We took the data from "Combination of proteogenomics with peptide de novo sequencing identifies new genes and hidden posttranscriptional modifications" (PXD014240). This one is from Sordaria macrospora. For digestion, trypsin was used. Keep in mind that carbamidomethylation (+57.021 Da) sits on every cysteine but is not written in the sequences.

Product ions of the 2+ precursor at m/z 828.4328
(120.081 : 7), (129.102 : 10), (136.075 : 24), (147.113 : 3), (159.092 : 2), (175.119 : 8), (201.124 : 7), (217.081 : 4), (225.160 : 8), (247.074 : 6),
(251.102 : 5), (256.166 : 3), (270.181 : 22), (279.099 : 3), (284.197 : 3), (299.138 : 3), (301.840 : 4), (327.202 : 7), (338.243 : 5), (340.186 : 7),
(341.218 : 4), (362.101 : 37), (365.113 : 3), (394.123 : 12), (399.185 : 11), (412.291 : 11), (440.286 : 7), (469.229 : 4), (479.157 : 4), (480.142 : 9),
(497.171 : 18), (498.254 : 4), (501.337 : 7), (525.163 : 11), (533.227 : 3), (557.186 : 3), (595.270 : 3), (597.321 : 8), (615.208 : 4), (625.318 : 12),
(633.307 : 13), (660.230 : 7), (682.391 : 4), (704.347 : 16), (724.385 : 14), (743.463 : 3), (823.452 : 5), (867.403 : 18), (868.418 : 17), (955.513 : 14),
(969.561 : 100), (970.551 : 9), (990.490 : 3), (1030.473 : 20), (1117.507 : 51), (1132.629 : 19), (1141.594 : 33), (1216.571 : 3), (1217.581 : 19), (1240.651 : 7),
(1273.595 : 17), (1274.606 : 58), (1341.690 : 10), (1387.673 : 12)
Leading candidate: VGLLGVSYYAGSQWR [very high, 99%]
Modifications: none; Formula: C77H114N20O21; Precursor error: +2.6 ppm; Matched intensity: 29%; Cleavages seen: 9 of 14; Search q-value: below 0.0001; Protein's organism: Sordaria macrospora; Precursor neutral mass: 1654.851 Da; Order not shown by the fragments: V1-L3, G11-W14
Labelled peaks:
129.10: a2
136.08: imm(Y)
159.09: imm(W)
175.12: y1
270.18: b3
284.20: int(GLL)
341.22: int(GLLG)
412.29: a5
440.29: b5
633.31: y5
704.35: y6
867.40: y7
1030.47: y8
1117.51: y9
1216.57: y10
1273.60: y11